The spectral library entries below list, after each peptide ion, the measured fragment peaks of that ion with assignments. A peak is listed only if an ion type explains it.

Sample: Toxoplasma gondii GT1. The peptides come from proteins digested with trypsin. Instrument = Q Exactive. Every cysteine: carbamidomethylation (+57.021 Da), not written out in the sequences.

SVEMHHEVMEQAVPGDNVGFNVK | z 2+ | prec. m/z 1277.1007
* [316.149:23] (b3)
* [343.198:21] (y3-NH3)
* [360.224:58] (y3)
* [384.151:30] (PGDN internal)
* [418.208:21] (NVGF internal)
* [483.220:53] (PGDNV internal)
* [507.292:47] (y4)
* [556.255:77] (a5)
* [564.314:167] (y5)
* [584.250:111] (b5)
* [663.385:44] (y6)
* [693.313:66] (a6)
* [721.308:135] (b6)
* [777.425:166] (y7)
* [822.362:26] (b15-H2O^2+)
* [850.351:198] (b7)
* [892.452:26] (y8)
* [921.425:26] (a8)
* [949.422:207] (b8)
* [985.478:20] (y18^2+)
* [1028.519:43] (y10-H2O)
* [1029.502:112] (y10-NH3)
* [1046.527:1000] (y10)
* [1054.003:24] (y19^2+)
* [1080.460:104] (b9)
* [1145.594:92] (y11)
* [1209.504:127] (b10)
* [1216.635:62] (y12)
* [1268.100:27] (parent-H2O^2+)
* [1268.594:54] (parent-NH3^2+)
* [1327.665:33] (y13-NH3)
* [1337.562:134] (b11)
* [1344.689:36] (y13)
* [1380.599:21] (a12)
* [1390.591:21] (b12-H2O)
* [1408.598:293] (b12)
* [1473.733:48] (y14)
* [1479.673:55] (a13)
* [1489.664:28] (b13-H2O)
* [1490.651:37] (b13-NH3)
* [1507.670:617] (b13)
* [1604.768:79] (y15)
* [1703.845:41] (y16)
* [1776.774:46] (b16)
* [1832.899:50] (y17)
* [1969.950:52] (y18)
* [1989.877:22] (b18)
Confidence: 99%